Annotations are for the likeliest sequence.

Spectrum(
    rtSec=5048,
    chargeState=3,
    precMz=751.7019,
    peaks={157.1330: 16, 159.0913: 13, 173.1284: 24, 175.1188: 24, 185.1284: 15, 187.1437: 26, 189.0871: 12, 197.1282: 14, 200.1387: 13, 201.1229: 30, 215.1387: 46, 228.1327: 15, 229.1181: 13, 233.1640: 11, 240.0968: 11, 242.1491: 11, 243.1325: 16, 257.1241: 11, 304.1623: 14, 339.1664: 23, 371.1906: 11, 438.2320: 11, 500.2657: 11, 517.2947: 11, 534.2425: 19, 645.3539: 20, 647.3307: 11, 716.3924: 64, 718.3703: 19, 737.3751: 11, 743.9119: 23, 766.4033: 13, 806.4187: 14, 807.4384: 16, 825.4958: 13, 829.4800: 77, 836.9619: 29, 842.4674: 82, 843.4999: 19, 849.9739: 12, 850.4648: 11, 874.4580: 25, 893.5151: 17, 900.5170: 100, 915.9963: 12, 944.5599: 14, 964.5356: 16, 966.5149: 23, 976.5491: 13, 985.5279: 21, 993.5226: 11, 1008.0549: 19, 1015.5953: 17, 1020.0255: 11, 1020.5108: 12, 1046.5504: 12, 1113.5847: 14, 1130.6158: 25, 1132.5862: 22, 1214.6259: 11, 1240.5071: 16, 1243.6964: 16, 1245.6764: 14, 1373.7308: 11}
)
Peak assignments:
517.2947 → y4
645.3539 → y5
716.3924 → y6
829.4800 → y7
900.5170 → y8
189.0871 → b2
1240.5071 → b11
500.2657 → y4-NH3
371.1906 → int. QLE
Ranked matches:
1. TSIDAFDNFDNIALAQQLEK (confidence 0.90)
Formula: C99H153N25O35; Calculated mass: 2252.0961 Da; Precursor error: -5.4 ppm; Bond coverage: 7 of 19; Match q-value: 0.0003; Protein's organism: Nasonia vitripennis; Residues whose order the peaks leave open: T1-S2, I3-N11, Q17-K20

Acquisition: This one is from Nasonia vitripennis. The peptides come from proteins digested with trypsin. For these measurements the instrument was Q Exactive HF.